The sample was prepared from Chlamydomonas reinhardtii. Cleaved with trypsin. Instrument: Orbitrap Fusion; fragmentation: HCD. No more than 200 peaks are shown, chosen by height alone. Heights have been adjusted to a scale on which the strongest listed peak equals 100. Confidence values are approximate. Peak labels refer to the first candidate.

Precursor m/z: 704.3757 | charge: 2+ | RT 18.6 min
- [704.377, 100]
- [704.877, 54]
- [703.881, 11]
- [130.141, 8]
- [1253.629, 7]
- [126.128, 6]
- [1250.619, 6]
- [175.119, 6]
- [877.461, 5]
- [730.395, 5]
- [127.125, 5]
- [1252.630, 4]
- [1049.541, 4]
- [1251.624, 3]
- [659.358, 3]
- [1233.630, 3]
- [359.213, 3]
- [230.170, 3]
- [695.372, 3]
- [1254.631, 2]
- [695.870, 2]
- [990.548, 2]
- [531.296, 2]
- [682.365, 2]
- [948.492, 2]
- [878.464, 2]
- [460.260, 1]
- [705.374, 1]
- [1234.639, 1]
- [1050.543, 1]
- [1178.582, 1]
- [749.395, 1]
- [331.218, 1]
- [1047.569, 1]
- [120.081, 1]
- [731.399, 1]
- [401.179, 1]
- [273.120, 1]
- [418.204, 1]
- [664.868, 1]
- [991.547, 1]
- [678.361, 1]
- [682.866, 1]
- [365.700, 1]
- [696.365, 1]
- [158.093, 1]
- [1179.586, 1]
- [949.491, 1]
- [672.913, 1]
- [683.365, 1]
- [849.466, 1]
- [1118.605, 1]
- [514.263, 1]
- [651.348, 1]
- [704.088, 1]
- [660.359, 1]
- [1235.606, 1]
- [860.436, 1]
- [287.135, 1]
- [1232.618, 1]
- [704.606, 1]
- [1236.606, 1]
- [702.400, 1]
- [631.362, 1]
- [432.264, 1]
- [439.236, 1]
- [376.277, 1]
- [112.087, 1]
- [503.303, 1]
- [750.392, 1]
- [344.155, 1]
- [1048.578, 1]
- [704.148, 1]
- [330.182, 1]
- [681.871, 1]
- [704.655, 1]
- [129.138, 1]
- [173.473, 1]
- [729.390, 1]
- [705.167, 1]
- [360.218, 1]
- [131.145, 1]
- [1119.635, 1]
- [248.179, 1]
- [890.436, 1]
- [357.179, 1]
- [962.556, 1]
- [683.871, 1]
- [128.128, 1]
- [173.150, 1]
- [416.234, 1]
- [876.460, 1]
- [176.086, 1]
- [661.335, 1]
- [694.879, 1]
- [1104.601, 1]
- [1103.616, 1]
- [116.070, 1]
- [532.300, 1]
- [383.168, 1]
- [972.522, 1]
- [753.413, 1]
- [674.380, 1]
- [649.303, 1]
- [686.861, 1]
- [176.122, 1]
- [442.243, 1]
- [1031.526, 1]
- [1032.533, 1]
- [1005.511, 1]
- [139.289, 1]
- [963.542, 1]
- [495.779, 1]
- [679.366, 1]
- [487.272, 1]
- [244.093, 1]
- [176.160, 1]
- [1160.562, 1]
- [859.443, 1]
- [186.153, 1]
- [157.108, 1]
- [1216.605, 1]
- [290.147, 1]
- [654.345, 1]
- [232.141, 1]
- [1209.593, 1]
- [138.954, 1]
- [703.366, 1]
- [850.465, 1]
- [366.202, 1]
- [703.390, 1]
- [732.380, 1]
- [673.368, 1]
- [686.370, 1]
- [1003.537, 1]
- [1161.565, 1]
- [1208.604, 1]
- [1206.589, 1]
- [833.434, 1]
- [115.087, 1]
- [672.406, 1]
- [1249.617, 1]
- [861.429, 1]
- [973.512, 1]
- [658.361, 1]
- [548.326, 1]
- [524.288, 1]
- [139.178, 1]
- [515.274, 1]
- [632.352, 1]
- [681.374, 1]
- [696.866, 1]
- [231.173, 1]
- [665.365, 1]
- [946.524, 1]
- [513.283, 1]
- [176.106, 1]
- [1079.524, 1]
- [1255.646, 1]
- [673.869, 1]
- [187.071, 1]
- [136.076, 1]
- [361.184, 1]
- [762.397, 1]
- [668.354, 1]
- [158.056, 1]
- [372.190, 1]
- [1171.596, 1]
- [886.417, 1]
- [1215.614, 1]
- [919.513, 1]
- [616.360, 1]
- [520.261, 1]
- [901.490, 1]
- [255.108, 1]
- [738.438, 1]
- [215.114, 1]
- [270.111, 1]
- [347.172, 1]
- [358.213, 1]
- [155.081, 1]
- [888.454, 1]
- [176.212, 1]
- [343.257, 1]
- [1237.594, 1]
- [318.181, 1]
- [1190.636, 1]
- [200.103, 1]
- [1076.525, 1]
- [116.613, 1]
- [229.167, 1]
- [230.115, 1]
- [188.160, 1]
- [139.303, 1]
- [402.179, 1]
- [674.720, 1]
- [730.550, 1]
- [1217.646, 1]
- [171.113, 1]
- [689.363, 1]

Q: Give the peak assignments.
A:
704.38 p(2+)
704.88 p(2+) M+1
130.14 reporter
126.13 reporter
175.12 y1
877.46 b6
730.40 b5
127.13 reporter
1049.54 y10
659.36 b4
1233.63 b10
359.21 b1
230.17 intact tag
695.37 p-H2O(2+)
695.87 p-H2O(2+) M+1
990.55 b7
531.30 b3
948.49 y9
878.46 b6 M+1
460.26 b2
705.37 p(2+) M+2
1234.64 b10 M+1
1050.54 y10 M+1
749.40 y7
331.22 a1
1047.57 b8
120.08 F immonium
731.40 b5 M+1
401.18 y4-NH3
273.12 y2-NH3
418.20 y4
991.55 b7 M+1
678.36 y6
696.37 p-H2O(2+) M+2
158.09 y1-NH3
949.49 y9 M+1
849.47 a6
1118.61 b9
514.26 y5-NH3
660.36 b4 M+1
860.44 b6-NH3
702.40 a5
631.36 a4
432.26 a2
112.09 R-NH3 immonium
503.30 a3
750.39 y7 M+1
344.16 y3-NH3
1048.58 b8 M+1
129.14 reporter
360.22 b1 M+1
131.15 reporter
357.18 int(LGAD)
962.56 a7
128.13 reporter
661.34 y6-NH3
532.30 b3 M+1
176.12 y1 M+1
1031.53 y10-H2O
1032.53 y10-H2O M+1
679.37 y6 M+1
244.09 int(GAD)
157.11 y1-H2O
1216.61 b10-NH3
290.15 y2
850.47 a6 M+1
973.51 b7-NH3
696.87 p-H2O(2+) M+3
231.17 intact tag M+1
513.28 b3-H2O
187.07 int(AD)
361.18 y3
372.19 int(TAQA)
1215.61 b10-H2O
347.17 int(QAF)
318.18 int(FLG)
200.10 int(AQ)
402.18 y4-NH3 M+1
171.11 int(LG)

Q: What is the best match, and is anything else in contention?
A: [TMT6plex]-ETAQAFLGADR (firm, 99%)

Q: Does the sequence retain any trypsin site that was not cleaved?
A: None.

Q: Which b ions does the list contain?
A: b1, b2, b3, b4, b5, b6, b7, b8, b9 and b10.